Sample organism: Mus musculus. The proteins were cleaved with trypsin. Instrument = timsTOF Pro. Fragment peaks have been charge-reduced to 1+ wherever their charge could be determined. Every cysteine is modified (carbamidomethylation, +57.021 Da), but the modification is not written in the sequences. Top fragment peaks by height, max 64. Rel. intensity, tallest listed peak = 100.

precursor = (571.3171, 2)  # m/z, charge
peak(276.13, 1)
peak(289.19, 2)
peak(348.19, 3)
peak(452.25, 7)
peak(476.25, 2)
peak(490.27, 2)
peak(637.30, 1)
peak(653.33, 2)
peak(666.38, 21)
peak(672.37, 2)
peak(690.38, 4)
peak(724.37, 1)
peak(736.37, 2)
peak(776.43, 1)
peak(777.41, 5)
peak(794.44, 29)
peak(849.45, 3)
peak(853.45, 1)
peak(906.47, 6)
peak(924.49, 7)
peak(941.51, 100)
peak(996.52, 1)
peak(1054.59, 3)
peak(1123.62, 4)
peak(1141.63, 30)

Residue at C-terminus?
The residue is lysine (K).

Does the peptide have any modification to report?
Yes, this peptide carries hydroxyisobutyrylation on K5.

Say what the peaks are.
289.19 [y3], 452.25 [y4], 666.38 [y5], 794.44 [y6], 941.51 [y7], 1054.59 [y8], 348.19 [b3], 476.25 [b4], 690.38 [b5], 853.45 [b6], 924.49 [b7], 777.41 [y6-NH3], 672.37 [b5-H2O], 906.47 [b7-H2O], 1141.63 [precursor], 276.13 [internal FQ], 490.27 [internal FQK[hydroxyisobutyryl]], 653.33 [internal FQK[hydroxyisobutyryl]Y]

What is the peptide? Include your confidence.
SIFQK[hydroxyisobutyryl]YAAK (90%)

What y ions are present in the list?
y3, y4, y5, y6, y7 and y8.

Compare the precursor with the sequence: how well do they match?
Calculated m/z 571.3162 implies an error of +1.5 ppm.

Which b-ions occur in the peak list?
b3, b4, b5, b6 and b7.